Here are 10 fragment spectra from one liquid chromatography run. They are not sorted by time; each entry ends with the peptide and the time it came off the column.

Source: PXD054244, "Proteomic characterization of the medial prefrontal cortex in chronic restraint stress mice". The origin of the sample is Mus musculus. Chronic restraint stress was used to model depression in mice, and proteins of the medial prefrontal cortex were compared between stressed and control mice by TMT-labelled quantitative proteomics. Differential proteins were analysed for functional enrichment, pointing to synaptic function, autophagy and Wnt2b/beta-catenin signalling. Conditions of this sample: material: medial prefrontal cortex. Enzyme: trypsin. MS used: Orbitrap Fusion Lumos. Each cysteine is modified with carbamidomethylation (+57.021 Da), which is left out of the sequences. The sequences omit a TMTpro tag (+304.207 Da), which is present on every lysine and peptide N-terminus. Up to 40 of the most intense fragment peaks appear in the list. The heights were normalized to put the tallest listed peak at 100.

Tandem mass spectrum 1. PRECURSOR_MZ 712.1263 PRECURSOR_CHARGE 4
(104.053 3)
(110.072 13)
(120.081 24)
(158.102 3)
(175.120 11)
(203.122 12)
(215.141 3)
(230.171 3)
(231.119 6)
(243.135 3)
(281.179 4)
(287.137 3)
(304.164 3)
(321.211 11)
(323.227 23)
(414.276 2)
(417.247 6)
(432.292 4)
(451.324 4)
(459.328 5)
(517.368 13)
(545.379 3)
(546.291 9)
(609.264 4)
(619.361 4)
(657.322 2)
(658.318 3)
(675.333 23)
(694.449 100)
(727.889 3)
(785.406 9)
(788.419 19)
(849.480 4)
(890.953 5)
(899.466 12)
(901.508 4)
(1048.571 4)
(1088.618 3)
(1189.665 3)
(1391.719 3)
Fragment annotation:
M immonium 104.053
H immonium 110.072
F immonium 120.081
y_1 175.120
internal-IE-28 215.141
internal-IE 243.135
y_2-17 287.137
y_2 304.164
y_3 417.247
y_4 546.291
y_5-18 657.322
y_5 675.333
b_11^2 727.889
b_12^2 785.406
y_6 788.419
b_5 849.480
b_14-17^2 890.953
b_14^2 899.466
y_7 901.508
y_8 1048.571
b_8 1088.618
b_9 1189.665
y_11 1391.719
Assignment: MVISNPAATHQDIDFLIEEIER
Probability correct: 99%
tR = 52.3 min

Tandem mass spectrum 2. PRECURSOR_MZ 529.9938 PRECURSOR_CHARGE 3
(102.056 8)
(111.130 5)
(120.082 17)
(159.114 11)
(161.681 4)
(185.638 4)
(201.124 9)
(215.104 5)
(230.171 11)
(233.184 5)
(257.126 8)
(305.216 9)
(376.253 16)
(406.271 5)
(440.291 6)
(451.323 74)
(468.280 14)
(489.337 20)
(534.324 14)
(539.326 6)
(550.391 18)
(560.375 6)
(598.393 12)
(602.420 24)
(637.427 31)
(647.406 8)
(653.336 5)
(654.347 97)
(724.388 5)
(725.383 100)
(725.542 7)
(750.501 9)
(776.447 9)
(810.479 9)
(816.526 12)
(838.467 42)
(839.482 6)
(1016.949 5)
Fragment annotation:
internal-LS 201.124
tag ion 305.216
y_1 451.323
b_1 468.280
y_2 550.391
y_3 637.427
b_3 654.347
b_4 725.383
y_4 750.501
b_5 838.467
Assignment: YADALLSVK
Probability correct: 99%
tR = 45.9 min

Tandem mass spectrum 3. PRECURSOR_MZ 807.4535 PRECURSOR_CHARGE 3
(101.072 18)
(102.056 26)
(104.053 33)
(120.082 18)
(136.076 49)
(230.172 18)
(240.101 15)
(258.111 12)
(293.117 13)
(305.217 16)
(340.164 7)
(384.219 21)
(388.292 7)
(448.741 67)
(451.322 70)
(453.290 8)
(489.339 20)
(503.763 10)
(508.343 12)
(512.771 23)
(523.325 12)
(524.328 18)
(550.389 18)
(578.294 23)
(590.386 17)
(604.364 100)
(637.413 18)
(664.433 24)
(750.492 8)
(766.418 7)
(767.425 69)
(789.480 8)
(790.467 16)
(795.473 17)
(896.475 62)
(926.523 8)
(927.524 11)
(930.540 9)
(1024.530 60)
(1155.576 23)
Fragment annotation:
Q immonium 101.072
E immonium 102.056
M immonium 104.053
Y immonium 136.076
internal-EQ-18 240.101
internal-EQ 258.111
internal-YE 293.117
tag ion 305.217
y_1 451.322
b_2 489.339
y_2 550.389
b_3 604.364
y_3 664.433
b_4 767.425
y_4 795.473
b_5 896.475
y_5 926.523
b_6 1024.530
b_7 1155.576
Assignment: AIDYEQMLLLMMNVK
Probability correct: 99%
tR = 60.3 min

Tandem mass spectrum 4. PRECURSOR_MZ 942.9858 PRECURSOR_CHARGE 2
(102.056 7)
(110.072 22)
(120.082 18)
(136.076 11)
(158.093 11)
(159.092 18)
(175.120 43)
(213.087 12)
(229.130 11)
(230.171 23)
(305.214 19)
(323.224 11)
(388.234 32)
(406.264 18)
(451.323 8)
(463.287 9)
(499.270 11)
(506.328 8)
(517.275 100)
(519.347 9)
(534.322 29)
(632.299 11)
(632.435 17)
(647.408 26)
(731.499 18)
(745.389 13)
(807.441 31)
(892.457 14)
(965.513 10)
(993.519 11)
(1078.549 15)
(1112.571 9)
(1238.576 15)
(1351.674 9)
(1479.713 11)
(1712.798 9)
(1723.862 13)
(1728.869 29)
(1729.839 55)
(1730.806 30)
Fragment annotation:
E immonium 102.056
F immonium 120.082
y_1-17 158.093
W immonium 159.092
y_1 175.120
y_2-17 229.130
tag ion 305.214
y_4 388.234
b_1 406.264
b_2 463.287
y_5-18 499.270
a_3 506.328
y_5 517.275
b_3 534.322
y_6 632.299
b_4 647.408
y_7 745.389
b_5 807.441
y_8 892.457
b_6 993.519
y_9 1078.549
y_10 1238.576
y_13 1479.713
Assignment: TGALCWFLDEAAAR
Probability correct: 99%
tR = 58.0 min

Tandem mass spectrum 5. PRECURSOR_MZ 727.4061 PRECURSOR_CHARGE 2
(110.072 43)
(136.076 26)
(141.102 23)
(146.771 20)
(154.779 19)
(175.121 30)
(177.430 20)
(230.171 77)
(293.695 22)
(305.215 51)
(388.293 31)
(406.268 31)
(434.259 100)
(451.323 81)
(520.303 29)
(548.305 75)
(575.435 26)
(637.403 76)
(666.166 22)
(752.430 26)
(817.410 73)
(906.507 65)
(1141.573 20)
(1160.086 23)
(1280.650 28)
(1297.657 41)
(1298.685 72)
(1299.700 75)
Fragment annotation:
tag ion 305.215
a_1 406.268
b_1 434.259
y_1 451.323
a_2 520.303
b_2 548.305
y_2 637.403
y_3 752.430
b_5 817.410
y_5 906.507
Assignment: ENPGDWK
Probability correct: 99%
tR = 32.3 min

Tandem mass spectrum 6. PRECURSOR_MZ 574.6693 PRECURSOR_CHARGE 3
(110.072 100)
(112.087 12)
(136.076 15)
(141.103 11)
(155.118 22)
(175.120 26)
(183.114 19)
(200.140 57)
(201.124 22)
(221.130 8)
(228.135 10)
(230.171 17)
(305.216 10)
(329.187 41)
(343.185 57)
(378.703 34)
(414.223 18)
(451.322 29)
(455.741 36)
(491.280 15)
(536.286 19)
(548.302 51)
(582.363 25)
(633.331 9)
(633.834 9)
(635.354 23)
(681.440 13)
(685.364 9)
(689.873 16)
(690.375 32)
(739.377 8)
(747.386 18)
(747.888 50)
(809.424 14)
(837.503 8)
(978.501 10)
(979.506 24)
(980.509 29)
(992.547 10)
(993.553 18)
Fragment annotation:
H immonium 110.072
tag ion 305.216
b_4^2 343.185
b_5^2 378.703
b_6^2 414.223
y_1 451.322
b_7-18^2 455.741
b_2 491.280
b_3 548.302
y_2 582.363
b_4 685.364
b_6-18 809.424
Assignment: ADGHAATLVMK
Probability correct: 99%
tR = 29.0 min

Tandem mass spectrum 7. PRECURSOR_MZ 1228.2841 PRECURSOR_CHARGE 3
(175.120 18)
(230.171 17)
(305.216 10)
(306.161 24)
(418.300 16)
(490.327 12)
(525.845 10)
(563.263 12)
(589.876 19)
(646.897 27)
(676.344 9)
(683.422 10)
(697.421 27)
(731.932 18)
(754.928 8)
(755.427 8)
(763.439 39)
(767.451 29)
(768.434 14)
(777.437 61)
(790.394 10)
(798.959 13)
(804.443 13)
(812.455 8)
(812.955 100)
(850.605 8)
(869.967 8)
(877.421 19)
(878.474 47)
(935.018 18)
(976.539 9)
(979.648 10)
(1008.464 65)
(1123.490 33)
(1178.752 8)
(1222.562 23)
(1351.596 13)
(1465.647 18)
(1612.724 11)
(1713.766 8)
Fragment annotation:
y_1 175.120
tag ion 305.216
y_2 306.161
b_1 418.300
b_3^2 490.327
b_4^2 525.845
y_4 563.263
b_5^2 589.876
b_6^2 646.897
y_5 676.344
b_7^2 697.421
b_8-18^2 768.434
b_8^2 777.437
y_6 790.394
b_9-17^2 804.443
b_9^2 812.955
b_2 850.605
b_10-17^2 869.967
y_7 877.421
b_10^2 878.474
b_11^2 935.018
b_12-18^2 976.539
b_3 979.648
y_8 1008.464
y_9 1123.490
b_5 1178.752
y_10 1222.562
y_11 1351.596
y_12 1465.647
y_13 1612.724
y_14 1713.766
Assignment: LKEAQNTCAMLTTFNEVDMSNIQEMR
Probability correct: 99%
tR = 51.0 min

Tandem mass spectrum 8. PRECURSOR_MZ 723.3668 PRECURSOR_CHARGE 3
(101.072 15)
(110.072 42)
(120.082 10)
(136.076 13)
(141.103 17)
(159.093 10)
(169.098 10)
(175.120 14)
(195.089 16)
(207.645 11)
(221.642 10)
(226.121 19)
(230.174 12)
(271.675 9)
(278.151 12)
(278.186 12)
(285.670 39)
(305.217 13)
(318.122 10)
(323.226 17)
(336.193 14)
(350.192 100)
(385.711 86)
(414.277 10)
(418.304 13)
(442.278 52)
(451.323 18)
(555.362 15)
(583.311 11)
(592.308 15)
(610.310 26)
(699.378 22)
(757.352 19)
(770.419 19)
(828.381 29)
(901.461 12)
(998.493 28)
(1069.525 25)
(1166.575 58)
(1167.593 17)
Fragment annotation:
Q immonium 101.072
H immonium 110.072
F immonium 120.082
internal-PA-28 141.103
internal-PA 169.098
y_1 175.120
b_1^2 221.642
internal-PAG 226.121
b_2^2 285.670
tag ion 305.217
y_2-17 318.122
b_3^2 350.192
b_4^2 385.711
a_1 414.277
b_1 442.278
b_3 699.378
y_5 757.352
b_4 770.419
y_6 828.381
b_5 901.461
y_8 998.493
y_9 1069.525
y_10 1166.575
Assignment: HQEAMTPAGLAFFQCR
Probability correct: 99%
tR = 42.3 min

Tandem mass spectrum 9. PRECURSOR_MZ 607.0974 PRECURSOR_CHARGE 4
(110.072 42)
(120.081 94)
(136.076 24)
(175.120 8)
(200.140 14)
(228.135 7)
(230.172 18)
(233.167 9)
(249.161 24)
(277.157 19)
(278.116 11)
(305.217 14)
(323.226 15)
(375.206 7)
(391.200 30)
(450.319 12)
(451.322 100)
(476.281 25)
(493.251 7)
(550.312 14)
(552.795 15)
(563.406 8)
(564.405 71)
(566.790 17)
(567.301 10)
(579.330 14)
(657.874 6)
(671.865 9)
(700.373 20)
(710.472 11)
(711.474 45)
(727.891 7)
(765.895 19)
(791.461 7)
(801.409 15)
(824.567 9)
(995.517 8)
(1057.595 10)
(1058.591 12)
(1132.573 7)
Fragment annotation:
H immonium 110.072
F immonium 120.081
tag ion 305.217
y_1 451.322
y_2 564.405
b_7^2 566.790
b_9^2 671.865
b_10^2 700.373
y_3 711.474
b_11^2 765.895
b_12^2 801.409
y_4 824.567
b_6 995.517
b_7 1132.573
Assignment: FDLSNNHPLGMAIFLK
Probability correct: 99%
tR = 47.5 min

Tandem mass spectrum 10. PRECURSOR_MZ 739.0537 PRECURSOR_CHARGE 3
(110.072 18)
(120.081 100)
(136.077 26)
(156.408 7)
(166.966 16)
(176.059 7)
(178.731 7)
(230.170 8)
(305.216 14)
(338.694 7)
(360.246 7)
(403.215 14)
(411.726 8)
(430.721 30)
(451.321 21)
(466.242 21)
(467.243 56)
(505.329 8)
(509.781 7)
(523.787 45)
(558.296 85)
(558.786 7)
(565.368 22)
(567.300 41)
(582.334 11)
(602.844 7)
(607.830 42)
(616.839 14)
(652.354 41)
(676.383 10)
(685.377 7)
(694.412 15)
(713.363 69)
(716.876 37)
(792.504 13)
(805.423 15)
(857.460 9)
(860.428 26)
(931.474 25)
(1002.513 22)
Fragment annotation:
F immonium 120.081
Y immonium 136.077
tag ion 305.216
y_1 451.321
y_2 565.368
b_3 582.334
y_3-18 676.383
y_3 694.412
b_4 713.363
y_4 857.460
b_5 860.428
b_6 931.474
b_7 1002.513
Assignment: YGGMFAAVEGAYENK
Probability correct: 99%
tR = 52.9 min